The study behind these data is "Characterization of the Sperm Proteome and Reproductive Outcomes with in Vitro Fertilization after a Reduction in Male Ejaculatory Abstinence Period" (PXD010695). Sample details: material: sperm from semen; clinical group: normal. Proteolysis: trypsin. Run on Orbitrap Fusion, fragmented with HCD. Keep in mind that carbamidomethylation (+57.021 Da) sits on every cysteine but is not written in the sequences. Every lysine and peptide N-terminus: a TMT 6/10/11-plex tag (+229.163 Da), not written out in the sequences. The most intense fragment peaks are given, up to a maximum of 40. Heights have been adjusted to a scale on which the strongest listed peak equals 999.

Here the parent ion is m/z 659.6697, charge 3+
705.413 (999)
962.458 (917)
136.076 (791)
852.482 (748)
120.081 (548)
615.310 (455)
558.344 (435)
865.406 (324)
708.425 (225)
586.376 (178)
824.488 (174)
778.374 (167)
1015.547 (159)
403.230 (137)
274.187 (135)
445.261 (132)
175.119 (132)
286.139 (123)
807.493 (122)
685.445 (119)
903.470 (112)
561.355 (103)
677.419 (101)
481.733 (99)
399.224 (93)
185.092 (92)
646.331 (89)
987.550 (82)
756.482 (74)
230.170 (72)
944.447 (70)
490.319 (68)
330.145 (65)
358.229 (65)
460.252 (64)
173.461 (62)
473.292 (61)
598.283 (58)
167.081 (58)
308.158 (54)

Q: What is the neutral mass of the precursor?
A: With 1.00728 as the proton mass, (m/z − 1.00728) × 3 = 1975.987 Da.

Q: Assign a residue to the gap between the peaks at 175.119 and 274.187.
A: Delta = 99.068; match: valine (V) (residue mass 99.068).

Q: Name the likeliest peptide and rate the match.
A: QSLFFYPSYPDEVR (99%)

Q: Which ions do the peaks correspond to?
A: 120.08: F immonium, 136.08: Y immonium, 167.08: internal PS-H2O, 175.12: y1, 185.09: internal PS, 230.17: tag ion, 274.19: y2, 308.16: y5 2+, 358.23: b1, 403.23: y3, 445.26: b2, 481.73: y8 2+, 558.34: b3, 598.28: y5-NH3, 615.31: y5, 677.42: a4, 705.41: b4, 778.37: y6, 824.49: a5, 852.48: b5, 865.41: y7, 944.45: y8-H2O, 962.46: y8, 987.55: a6, 1015.55: b6
Probably co-isolated: AATIVATSEGSLWGLDR (3+, m/z 659.36): 460.25: y4, 473.29: b3, 586.38: b4, 646.33: y5, 685.45: b5, 756.48: b6, 903.47: y8